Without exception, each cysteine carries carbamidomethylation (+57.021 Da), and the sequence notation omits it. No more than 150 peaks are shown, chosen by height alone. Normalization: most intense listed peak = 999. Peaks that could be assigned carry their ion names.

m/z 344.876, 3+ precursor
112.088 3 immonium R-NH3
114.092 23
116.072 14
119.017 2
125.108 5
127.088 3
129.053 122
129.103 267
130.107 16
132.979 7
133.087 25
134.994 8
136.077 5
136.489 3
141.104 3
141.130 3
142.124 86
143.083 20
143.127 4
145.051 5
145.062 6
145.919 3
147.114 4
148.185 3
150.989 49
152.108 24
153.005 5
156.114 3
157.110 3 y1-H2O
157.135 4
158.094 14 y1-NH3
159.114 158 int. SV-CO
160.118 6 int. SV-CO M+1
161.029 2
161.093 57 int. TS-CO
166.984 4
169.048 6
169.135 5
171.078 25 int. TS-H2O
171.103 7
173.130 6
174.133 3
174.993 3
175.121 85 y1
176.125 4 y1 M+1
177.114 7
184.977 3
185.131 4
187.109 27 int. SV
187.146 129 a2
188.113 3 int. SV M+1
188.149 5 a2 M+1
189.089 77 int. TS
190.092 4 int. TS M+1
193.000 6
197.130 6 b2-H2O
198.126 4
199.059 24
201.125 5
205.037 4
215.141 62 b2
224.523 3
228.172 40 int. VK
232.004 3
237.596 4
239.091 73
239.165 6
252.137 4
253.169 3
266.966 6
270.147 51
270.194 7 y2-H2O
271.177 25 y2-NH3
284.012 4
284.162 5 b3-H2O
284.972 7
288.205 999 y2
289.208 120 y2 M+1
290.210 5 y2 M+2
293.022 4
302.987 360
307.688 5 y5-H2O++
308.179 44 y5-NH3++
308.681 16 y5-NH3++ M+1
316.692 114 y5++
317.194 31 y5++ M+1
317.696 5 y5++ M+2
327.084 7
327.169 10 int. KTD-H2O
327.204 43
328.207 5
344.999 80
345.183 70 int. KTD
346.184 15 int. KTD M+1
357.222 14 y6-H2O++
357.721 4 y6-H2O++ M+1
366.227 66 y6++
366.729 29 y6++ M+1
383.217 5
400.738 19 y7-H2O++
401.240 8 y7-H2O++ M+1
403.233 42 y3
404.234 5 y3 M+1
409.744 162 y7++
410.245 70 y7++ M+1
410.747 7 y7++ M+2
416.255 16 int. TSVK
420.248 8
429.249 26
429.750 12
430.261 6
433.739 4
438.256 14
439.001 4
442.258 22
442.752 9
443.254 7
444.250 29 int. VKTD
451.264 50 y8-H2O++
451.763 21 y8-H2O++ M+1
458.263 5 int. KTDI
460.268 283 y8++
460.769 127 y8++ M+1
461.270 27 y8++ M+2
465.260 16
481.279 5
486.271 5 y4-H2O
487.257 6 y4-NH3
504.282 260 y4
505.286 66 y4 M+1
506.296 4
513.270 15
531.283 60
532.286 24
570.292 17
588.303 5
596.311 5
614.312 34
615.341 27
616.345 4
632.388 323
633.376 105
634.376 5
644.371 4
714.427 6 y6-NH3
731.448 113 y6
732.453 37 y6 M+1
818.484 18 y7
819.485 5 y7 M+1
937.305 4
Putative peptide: ITSVKTDIR
Reliability: very strong, 99%
Elemental formula: C44H81N13O15
Matched intensity: 62%
Backbone bonds with an ion: 8 of 8
Protein match: Inhibitor of nuclear factor kappa-B kinase-interacting protein (IKBIP, Q70UQ0)
Location: 172-180
Species: Homo sapiens

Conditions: The sample originates from Homo sapiens. Digestion protease: trypsin. Peptides were fragmented with HCD.